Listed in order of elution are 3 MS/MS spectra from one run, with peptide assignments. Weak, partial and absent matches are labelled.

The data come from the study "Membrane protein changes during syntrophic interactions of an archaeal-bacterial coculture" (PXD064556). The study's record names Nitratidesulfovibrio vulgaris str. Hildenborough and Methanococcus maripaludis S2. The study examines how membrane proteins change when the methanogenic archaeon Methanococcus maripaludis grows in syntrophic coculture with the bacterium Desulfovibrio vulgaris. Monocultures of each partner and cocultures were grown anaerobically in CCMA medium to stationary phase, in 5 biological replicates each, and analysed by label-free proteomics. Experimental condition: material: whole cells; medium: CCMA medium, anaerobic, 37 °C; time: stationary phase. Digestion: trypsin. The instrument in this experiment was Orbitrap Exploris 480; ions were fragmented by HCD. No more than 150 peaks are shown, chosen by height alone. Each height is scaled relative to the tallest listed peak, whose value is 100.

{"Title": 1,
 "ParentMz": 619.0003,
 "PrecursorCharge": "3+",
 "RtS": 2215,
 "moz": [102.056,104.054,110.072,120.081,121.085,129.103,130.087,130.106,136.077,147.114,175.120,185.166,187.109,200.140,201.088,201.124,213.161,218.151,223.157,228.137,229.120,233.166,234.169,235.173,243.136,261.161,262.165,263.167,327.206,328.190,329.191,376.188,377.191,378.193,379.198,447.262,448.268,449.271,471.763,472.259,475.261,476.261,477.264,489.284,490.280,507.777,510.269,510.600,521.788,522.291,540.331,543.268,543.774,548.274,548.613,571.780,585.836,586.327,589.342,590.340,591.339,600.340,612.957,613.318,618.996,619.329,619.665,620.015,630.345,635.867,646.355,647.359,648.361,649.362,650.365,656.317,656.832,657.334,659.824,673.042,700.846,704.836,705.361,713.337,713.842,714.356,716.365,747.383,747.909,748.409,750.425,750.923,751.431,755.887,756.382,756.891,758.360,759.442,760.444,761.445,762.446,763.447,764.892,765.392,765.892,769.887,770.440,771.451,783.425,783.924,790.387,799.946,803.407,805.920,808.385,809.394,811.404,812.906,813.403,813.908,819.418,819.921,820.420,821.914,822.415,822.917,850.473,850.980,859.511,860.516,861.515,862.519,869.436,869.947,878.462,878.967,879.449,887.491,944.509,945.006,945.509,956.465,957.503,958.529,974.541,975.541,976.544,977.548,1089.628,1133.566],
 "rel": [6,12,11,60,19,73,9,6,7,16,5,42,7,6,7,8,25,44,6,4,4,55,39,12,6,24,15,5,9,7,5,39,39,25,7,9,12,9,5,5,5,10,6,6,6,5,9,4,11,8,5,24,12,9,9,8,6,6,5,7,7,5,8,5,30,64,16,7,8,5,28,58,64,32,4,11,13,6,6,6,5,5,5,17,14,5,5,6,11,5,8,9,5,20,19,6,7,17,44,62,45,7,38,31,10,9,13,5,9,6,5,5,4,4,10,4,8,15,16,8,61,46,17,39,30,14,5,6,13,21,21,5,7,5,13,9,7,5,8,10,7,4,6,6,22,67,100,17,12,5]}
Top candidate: VLNPLGQPIDGLGPLDAK with a potassium ion in place of a proton (+37.956 Da) (unlocalised)
Est. probability: 0.90
Ion assignments: {"147.114": "y1 +K", "218.151": "y2 +A", "600.340": "y6", "770.440": "y8 +GL", "1133.566": "y11 +PID(+37.96)", "659.824": "y13^2+ +GQ", "716.365": "y14^2+ +L", "764.892": "y15^2+ +P", "510.269": "y15^3+", "821.914": "y16^2+ +N", "878.462": "y17^2+ +L", "213.161": "b2 +VL", "327.206": "b3 +N", "129.103": "y1-H2O", "130.087": "y1-NH3", "200.140": "y2-H2O", "201.124": "y2-NH3", "755.887": "y15-H2O^2+", "812.906": "y16-H2O^2+", "869.436": "y17-H2O^2+", "185.166": "a2", "613.318": "p-NH3^3+", "618.996": "p^3+", "130.106": "y1-H2O isotope", "510.600": "y15^3+ isotope", "619.329": "p^3+ isotope", "619.665": "p^3+ 2nd isotope", "756.382": "y15-H2O^2+ isotope", "765.392": "y15^2+ isotope", "765.892": "y15^2+ 2nd isotope", "813.403": "y16-H2O^2+ isotope", "813.908": "y16-H2O^2+ 2nd isotope", "822.415": "y16^2+ isotope", "822.917": "y16^2+ 2nd isotope", "878.967": "y17^2+ isotope"}

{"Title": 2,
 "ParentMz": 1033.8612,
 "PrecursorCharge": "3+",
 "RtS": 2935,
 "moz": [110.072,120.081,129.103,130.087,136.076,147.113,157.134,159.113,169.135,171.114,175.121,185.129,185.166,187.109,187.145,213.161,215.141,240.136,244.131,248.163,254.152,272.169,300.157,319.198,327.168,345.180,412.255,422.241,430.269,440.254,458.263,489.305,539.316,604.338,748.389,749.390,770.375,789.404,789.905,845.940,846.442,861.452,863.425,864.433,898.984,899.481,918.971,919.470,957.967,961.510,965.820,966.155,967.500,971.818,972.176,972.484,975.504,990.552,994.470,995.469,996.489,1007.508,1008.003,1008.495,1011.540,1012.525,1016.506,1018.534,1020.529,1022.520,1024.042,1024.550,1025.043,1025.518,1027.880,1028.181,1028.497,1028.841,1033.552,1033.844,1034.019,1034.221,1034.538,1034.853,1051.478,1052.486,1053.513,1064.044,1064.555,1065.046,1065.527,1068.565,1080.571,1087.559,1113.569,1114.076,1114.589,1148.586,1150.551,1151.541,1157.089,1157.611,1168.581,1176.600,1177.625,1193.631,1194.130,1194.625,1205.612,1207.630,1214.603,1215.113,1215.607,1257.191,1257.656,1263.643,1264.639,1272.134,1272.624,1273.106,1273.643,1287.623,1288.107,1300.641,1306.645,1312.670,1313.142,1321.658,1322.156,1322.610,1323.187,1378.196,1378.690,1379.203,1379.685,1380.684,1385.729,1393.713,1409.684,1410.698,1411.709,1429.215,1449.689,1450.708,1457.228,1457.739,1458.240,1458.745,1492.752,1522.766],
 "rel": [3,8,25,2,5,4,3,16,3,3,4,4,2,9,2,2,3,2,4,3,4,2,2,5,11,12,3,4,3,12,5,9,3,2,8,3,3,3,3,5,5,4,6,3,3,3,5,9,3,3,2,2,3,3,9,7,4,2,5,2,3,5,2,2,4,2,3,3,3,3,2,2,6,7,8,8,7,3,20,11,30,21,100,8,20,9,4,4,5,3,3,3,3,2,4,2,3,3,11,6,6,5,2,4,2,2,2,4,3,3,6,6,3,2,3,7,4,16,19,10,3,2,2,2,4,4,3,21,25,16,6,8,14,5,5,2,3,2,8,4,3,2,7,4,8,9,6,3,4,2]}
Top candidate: SVGTIVDDSVIVSDIKADLVGMDGSDGLATK and a sodium ion in place of a proton (+21.982 Da), position not fixed by the fragments
Est. probability: 0.90
Ion assignments: {"147.113": "y1 +K", "248.163": "y2 +T", "319.198": "y3 +A", "489.305": "y5 +GL", "604.338": "y6 +D", "748.389": "y8 +GS", "863.425": "y9 +D", "994.470": "y10 +M", "1051.478": "y11 +G", "1150.551": "y12 +V", "1263.643": "y13 +L", "1449.689": "y15 +AD", "789.404": "y16^2+ +K", "845.940": "y17^2+ +I", "957.967": "y19^2+ +SD(+21.98)", "1007.508": "y20^2+ +V", "1064.044": "y21^2+ +I", "1113.569": "y22^2+ +V", "1157.089": "y23^2+ +S", "1214.603": "y24^2+ +D", "1272.134": "y25^2+ +D", "1321.658": "y26^2+ +V", "1378.196": "y27^2+ +I", "1457.228": "y29^2+ +GT", "971.818": "y29^3+", "187.109": "b2 +SV", "244.131": "b3 +G", "345.180": "b4 +T", "458.263": "b5 +I", "1409.684": "b14", "1522.766": "b15 +I", "861.452": "b17^2+ +KA", "918.971": "b18^2+ +D", "975.504": "b19^2+ +L", "1025.043": "b20^2+ +V", "1176.600": "b23^2+ +GMD", "129.103": "y1-H2O", "130.087": "y1-NH3", "1148.586": "y23-NH3^2+", "1205.612": "y24-H2O^2+", "1312.670": "y26-H2O^2+", "1313.142": "y26-NH3^2+", "327.168": "b4-H2O", "440.254": "b5-H2O", "539.316": "b6-H2O", "1068.565": "b11-H2O", "159.113": "a2", "430.269": "a5", "1028.181": "p-NH3^3+", "157.134": "int LA-CO", "171.114": "int GL", "185.129": "int LA", "185.166": "int IV-CO", "187.145": "int TI-CO", "213.161": "int IV", "215.141": "int TI", "300.157": "int ADL", "749.390": "y8 isotope", "789.905": "y16^2+ isotope", "846.442": "y17^2+ isotope", "864.433": "y9 isotope", "919.470": "b18^2+ isotope", "995.469": "y10 isotope", "1008.003": "y20^2+ isotope", "1052.486": "y11 isotope", "1064.555": "y21^2+ isotope", "1114.076": "y22^2+ isotope", "1215.113": "y24^2+ isotope", "1215.607": "y24^2+ 2nd isotope", "1264.639": "y13 isotope", "1272.624": "y25^2+ isotope", "1322.156": "y26^2+ isotope", "1378.690": "y27^2+ isotope", "1379.203": "y27^2+ 2nd isotope", "1410.698": "b14 isotope", "1411.709": "b14 2nd isotope", "1457.739": "y29^2+ isotope", "1458.240": "y29^2+ 2nd isotope", "1458.745": "y29^2+ 3rd isotope"}

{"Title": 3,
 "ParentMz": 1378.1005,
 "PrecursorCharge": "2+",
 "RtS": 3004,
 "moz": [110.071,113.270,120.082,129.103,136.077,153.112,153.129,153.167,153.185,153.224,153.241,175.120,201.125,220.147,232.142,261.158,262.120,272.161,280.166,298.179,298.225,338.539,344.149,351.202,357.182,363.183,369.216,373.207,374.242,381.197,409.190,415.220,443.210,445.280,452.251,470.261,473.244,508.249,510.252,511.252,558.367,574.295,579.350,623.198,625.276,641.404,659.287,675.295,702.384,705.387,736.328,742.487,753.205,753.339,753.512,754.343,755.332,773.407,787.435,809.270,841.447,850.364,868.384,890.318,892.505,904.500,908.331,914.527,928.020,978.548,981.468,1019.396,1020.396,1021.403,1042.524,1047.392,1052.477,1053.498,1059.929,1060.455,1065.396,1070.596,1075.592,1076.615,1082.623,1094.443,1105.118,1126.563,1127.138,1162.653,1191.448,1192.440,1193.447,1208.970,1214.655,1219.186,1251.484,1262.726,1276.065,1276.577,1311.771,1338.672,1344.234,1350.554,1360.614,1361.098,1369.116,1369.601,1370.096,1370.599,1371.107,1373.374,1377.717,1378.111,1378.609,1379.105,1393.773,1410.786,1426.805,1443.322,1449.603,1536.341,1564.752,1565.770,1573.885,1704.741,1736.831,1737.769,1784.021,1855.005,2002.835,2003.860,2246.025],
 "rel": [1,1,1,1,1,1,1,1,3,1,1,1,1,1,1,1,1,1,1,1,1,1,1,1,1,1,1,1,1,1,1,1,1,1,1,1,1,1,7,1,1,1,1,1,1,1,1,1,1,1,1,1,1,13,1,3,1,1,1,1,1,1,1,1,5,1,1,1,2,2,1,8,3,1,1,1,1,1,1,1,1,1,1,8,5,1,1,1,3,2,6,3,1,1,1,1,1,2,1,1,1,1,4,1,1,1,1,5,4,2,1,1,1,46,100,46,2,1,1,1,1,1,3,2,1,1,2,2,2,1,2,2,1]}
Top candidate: GFGFVEMNDGDAGAAIEALDGADFMGR + a sodium ion in place of a proton (+21.982 Da) (site open)
Est. probability: 0.40
Ion assignments: {"175.120": "y1 +R", "232.142": "y2 +G", "363.183": "y3 +M", "510.252": "y4 +F", "625.276": "y5 +D", "753.339": "y7 +GA", "1564.752": "y16", "1276.065": "y25^2+", "262.120": "b3 +GFG", "409.190": "b4 +F", "659.287": "b6 +VE(+21.98)", "1019.396": "b9 +MND", "1191.448": "b11 +GD", "850.364": "y8-H2O", "381.197": "a4", "120.082": "immonium F", "511.252": "y4 isotope", "754.343": "y7 isotope", "1020.396": "b9 isotope", "1021.403": "b9 2nd isotope", "1276.577": "y25^2+ isotope"}